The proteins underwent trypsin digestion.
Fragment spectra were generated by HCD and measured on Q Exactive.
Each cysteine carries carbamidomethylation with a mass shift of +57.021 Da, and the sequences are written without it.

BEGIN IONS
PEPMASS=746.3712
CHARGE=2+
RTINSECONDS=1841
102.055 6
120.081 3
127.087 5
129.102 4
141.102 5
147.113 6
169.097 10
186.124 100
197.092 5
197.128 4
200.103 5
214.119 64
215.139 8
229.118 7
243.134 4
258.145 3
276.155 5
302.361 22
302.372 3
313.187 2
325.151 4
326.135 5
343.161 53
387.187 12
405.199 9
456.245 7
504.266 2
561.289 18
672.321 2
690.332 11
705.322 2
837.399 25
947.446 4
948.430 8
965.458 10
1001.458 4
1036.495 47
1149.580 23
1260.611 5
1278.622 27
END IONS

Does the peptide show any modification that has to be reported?
None.

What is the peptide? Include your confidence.
NVEIAQFEGVEEK [confident, 99%]

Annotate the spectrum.
| m/z | ion |
|---|---|
| 147.113 | y1 |
| 276.155 | y2 |
| 405.199 | y3 |
| 504.266 | y4 |
| 561.289 | y5 |
| 690.332 | y6 |
| 837.399 | y7 |
| 965.458 | y8 |
| 1036.495 | y9 |
| 1149.580 | y10 |
| 1278.622 | y11 |
| 214.119 | b2 |
| 343.161 | b3 |
| 456.245 | b4 |
| 129.102 | y1-H2O |
| 258.145 | y2-H2O |
| 387.187 | y3-H2O |
| 672.321 | y6-H2O |
| 947.446 | y8-H2O |
| 948.430 | y8-NH3 |
| 1260.611 | y11-H2O |
| 197.092 | b2-NH3 |
| 325.151 | b3-H2O |
| 326.135 | b3-NH3 |
| 186.124 | a2 |
| 200.103 | AQ internal |
| 215.139 | EI-CO internal |
| 229.118 | VE internal |
| 243.134 | EI internal |
| 313.187 | IAQ internal |
| 102.055 | imm(E) |
| 120.081 | imm(F) |

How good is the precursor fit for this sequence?
The computed m/z is 746.3699; the error is therefore +1.7 ppm.

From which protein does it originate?
Acyl-coenzyme A dehydrogenase (C3928_02155, A0A2S6F714), residues 405 to 417; number of other genes with the same peptide: 5.